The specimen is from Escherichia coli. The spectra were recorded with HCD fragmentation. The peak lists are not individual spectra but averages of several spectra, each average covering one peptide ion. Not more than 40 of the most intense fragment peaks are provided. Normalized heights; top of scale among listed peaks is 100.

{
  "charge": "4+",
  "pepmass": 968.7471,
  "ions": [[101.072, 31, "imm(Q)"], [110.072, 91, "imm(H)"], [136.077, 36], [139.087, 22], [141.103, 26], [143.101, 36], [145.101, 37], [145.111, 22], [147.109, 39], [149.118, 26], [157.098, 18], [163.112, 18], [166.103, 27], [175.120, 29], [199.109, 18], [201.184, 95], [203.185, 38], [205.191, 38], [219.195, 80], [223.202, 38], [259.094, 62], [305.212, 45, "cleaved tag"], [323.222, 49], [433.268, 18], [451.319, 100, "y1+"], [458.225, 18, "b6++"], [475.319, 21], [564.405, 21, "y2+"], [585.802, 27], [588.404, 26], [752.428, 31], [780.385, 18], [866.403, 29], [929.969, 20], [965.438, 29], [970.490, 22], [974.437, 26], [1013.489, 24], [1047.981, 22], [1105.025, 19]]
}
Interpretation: [iTRAQ8plex]-EAEGSHIMLGAQN[Deamidated]VDLNLSGAFTGETSAAMLK[iTRAQ8plex] [very low] or [iTRAQ8plex]-EAEGSHIMLGAQNVDLN[Deamidated]LSGAFTGETSAAMLK[iTRAQ8plex] [very low]
Same sequence; the site is what is uncertain.